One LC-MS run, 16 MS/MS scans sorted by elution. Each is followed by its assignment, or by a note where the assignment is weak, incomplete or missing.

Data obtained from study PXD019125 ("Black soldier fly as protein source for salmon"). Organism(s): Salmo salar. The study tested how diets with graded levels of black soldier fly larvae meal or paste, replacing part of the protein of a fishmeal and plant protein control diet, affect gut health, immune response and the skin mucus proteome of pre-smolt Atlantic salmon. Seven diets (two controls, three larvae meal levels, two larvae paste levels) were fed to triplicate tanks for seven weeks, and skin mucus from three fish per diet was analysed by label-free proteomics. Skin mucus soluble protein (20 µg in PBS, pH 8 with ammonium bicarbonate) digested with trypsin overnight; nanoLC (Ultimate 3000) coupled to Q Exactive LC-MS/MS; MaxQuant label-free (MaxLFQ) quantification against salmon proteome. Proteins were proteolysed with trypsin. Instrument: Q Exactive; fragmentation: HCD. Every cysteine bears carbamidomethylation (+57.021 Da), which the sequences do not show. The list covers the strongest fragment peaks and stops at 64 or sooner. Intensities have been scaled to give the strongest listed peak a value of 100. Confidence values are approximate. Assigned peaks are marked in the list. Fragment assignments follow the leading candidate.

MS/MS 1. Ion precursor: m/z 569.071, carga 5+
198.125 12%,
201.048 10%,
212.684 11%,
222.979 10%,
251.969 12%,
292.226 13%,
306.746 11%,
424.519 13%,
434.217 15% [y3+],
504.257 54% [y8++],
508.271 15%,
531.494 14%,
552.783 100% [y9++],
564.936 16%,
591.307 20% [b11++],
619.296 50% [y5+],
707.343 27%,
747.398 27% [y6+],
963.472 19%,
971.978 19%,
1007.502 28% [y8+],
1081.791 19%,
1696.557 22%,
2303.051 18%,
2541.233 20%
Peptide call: GRPVEKCPLSGACYCPPYKGQVCR isolated at M+2 [high]
Modifications: only the fixed ones | Theoretical neutral mass: 2838.3186 Da | Order not fixed by the main ion series: G1-G11, A12-C15, P17-Y18, G20-Q21, V22-R24

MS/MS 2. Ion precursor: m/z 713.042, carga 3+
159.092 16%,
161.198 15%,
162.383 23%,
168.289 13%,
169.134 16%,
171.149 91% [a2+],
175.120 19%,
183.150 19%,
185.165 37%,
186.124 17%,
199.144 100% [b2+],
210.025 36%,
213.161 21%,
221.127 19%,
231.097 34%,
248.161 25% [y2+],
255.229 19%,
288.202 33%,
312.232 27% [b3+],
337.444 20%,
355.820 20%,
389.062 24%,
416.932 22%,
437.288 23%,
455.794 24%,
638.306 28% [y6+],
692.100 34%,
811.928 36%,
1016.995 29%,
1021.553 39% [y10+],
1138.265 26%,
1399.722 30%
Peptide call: VVIVTEEMVDGKVVSSSETK isolated at M+1 [high]
Modifications: none | Theoretical neutral mass: 2135.1032 Da | Order not fixed by the main ion series: V4-D10, G11-V14, S15-E18, T19-K20

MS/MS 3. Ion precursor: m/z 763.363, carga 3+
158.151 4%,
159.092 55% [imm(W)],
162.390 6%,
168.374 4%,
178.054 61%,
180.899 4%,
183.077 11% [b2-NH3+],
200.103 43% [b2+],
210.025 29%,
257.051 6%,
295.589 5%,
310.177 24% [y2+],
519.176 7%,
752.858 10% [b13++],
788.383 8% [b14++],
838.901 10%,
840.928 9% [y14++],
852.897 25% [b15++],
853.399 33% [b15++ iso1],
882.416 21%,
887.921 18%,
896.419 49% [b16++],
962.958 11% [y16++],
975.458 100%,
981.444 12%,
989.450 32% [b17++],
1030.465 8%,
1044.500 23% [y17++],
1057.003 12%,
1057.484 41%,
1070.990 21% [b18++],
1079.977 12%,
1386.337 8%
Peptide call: AQYEDIANRSRAEAESWYK isolated at M+1 [very high]
Modifications: none | Theoretical neutral mass: 2286.0665 Da | Order not fixed by the main ion series: A1-Q2, E4-D5, I6-E13

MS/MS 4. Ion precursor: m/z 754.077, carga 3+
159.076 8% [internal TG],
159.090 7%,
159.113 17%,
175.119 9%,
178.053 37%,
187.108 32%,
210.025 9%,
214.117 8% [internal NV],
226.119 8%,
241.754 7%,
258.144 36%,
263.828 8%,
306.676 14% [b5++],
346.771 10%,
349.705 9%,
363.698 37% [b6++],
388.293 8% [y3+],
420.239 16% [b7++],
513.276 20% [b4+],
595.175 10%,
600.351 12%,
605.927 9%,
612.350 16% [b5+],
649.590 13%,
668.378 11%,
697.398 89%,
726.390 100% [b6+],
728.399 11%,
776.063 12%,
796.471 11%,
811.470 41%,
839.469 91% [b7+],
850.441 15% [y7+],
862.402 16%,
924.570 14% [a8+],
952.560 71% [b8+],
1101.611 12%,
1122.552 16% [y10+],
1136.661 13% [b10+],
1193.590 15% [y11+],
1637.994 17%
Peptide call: RLENVNILIANTGMDTDKIK isolated at M+2 [high]
Modifications: none | Theoretical neutral mass: 2257.2100 Da | Species: Salmo salar | Order not fixed by the main ion series: R1-N4, N11-G13, M14-D17, K18-K20

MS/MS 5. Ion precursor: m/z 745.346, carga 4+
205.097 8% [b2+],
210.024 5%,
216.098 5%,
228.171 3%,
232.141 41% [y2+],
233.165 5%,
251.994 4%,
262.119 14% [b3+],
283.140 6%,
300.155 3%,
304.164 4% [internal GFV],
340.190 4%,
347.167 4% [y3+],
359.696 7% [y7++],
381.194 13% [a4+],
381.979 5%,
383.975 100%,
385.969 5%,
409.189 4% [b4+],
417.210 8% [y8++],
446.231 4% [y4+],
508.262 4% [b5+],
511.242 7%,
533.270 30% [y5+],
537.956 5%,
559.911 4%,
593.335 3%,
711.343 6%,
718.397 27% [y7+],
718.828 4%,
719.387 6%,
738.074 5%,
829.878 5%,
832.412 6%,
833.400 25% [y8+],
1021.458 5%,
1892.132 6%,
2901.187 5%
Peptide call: GFGFVTFENPEDAKDAM[Oxidation]AAMN[Deamidated]GKSVDGR [high]
Modifications: oxidation on M17 and deamidation on N21 | Theoretical neutral mass: 2977.3222 Da | Order not fixed by the main ion series: G1-F2, T6-M20, G22-K23, G27-R28

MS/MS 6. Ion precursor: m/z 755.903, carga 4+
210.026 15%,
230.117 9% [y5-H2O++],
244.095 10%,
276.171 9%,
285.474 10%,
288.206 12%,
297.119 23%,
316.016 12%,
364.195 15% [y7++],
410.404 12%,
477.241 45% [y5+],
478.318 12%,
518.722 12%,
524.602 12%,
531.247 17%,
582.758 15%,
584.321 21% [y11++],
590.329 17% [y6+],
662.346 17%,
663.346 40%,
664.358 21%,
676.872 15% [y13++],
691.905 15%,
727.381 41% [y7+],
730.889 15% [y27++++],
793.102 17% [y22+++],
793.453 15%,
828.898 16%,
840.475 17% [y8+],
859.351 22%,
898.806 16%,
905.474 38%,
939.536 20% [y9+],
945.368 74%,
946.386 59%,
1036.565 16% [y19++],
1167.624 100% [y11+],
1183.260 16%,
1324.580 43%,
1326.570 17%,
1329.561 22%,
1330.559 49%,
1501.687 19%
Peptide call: VTQGQEPAHLMSLFKGKPMVIHLGGTSR isolated at M+1 [high]
Modifications: none | Theoretical neutral mass: 3018.5896 Da | Order not fixed by the main ion series: T2-E6, P7-H9, L10-K15, G16-K17, P18-M19, G24-R28

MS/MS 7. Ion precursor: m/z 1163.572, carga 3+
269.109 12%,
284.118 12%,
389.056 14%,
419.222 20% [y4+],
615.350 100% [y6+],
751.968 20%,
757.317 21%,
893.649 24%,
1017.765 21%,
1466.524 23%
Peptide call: SVGDGETVEFDVVEGEKGAEAANVTGPAGVPVQGSK isolated at M+2 [low]

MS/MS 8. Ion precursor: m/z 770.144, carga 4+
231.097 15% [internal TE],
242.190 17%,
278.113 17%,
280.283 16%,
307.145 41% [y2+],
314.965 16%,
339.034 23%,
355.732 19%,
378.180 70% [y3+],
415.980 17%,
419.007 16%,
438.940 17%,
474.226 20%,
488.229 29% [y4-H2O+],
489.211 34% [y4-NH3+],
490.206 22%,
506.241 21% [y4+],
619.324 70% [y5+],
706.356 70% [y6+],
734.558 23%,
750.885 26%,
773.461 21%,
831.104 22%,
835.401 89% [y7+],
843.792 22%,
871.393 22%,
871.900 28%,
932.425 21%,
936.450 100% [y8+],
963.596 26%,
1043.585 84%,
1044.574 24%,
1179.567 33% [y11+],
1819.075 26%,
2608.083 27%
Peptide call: GVADKACNCLLLKVNQIGSVTESLQACK isolated at M+1 [moderate]; or GVADKACNCLLLKVN[Deamidated]QIGSVTESLQACK [very low]; or GVADKACN[Deamidated]CLLLKVNQIGSVTESLQACK [very low]
The 1 Da shift has two readings: isotope or deamidation.

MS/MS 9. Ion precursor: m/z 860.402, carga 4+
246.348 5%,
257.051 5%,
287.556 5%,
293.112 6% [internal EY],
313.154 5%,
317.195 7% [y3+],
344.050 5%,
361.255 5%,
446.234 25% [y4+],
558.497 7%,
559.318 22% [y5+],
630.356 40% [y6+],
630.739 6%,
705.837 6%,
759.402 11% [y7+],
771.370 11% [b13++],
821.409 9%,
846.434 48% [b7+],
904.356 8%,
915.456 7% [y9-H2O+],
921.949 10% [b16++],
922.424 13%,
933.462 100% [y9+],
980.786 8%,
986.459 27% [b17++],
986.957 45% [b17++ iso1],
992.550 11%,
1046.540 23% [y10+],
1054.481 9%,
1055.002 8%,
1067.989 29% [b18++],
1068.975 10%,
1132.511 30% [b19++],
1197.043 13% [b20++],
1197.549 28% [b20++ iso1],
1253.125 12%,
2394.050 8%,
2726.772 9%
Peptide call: KARVDEFPLCGHMVSDEYEQ[Deamidated]LSSEALEAAR [very low]

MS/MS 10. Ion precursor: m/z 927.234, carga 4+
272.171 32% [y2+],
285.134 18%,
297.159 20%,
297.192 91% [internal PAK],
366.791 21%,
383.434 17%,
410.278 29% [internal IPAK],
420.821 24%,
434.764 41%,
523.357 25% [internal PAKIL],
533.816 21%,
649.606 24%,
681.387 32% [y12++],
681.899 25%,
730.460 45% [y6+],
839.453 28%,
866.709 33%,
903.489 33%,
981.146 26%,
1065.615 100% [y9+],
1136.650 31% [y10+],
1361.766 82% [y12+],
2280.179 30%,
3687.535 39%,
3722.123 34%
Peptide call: EIPAKILFEDDQCIAFHDVTPQAPTHFLVVPR isolated at M+2 [low]

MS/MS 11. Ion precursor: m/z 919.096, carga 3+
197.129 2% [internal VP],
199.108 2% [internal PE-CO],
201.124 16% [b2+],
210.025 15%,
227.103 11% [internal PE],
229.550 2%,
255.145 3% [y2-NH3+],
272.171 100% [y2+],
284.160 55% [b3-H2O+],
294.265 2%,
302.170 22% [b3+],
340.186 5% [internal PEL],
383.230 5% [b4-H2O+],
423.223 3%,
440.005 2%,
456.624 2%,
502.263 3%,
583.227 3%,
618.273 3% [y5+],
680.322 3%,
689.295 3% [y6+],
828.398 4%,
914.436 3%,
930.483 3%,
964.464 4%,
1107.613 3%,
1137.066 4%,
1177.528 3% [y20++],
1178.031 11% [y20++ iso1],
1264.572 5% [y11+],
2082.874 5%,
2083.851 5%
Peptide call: SLTVPELTQQMFDAKNMMAACDPR isolated at M+1 [high]
Modifications: only the fixed ones | Theoretical neutral mass: 2753.2645 Da | Species: Salmo salar | Order not fixed by the main ion series: S1-L2, P5-D13, A14-M18, A20-D22, P23-R24

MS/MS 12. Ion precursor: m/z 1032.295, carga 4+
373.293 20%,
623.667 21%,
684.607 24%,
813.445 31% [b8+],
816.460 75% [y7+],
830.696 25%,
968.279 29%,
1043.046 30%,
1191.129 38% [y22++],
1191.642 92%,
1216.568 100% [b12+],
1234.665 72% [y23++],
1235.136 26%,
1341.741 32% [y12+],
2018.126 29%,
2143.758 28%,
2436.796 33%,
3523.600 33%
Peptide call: NTGEVKALAGCDLLTISPSLLGELSKDHSTVTPMLTVQK isolated at M+2 [low]

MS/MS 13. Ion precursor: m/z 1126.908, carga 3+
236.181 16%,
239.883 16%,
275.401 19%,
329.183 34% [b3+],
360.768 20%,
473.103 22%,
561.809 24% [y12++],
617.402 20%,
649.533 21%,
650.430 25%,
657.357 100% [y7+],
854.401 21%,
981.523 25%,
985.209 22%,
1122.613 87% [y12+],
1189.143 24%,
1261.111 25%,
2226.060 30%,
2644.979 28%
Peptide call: SIQFVEWCPTGFKVGINYQPPTAVPGGDLAK isolated at M+2 [low]; or TIQFVDWCPTGFKVGINYQPPTAVPGGDLAK isolated at M+2 [very low]
More than one sequence is compatible with the scan.

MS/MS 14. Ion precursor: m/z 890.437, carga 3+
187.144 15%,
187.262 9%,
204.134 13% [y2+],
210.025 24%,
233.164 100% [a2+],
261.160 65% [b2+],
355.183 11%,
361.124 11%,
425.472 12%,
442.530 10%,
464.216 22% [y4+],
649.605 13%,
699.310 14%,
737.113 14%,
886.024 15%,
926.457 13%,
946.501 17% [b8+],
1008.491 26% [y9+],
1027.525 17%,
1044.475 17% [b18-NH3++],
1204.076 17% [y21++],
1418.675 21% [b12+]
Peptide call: FLIDGFPRNEDNLQGWTTVMEGK isolated at M+2 [high]
Modifications: none | Theoretical neutral mass: 2666.2799 Da | Species: Salmo salar | Order not fixed by the main ion series: F1-L2, I3-R8, N9-N12, L13-Q14, G15-V19, M20-E21, G22-K23

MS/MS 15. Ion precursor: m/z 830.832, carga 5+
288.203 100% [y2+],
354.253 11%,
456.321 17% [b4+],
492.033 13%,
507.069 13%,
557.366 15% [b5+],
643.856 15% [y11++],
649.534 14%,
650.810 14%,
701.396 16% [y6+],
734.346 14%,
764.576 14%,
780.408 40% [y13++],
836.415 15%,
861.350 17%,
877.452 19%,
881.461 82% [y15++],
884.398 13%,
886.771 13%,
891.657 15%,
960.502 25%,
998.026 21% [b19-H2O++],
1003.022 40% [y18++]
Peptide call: TLKLTTPSYGDLNHLVSATMSGVTTCLRFPGQLNADLR isolated at M+2 [low]

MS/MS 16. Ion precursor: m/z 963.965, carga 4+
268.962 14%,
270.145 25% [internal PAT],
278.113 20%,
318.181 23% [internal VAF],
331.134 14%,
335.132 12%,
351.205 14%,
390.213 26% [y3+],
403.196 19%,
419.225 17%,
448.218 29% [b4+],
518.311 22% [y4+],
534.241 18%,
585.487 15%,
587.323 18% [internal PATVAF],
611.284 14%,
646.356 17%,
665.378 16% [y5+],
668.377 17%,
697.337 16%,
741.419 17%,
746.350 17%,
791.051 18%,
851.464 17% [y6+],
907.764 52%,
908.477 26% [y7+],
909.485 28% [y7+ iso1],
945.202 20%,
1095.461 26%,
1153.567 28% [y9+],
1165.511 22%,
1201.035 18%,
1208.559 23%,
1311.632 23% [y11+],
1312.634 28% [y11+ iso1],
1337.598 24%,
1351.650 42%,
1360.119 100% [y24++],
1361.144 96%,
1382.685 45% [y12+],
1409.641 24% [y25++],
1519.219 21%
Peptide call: IGYNPATVAFVPISGWHGDNMLEASANMGWFKGWK isolated at M+1 [moderate]; or IGYNPATVAFVPISGWHGDN[Deamidated]MLEASANMGWFKGWK [very low]
The 1 Da shift has two readings: isotope or deamidation.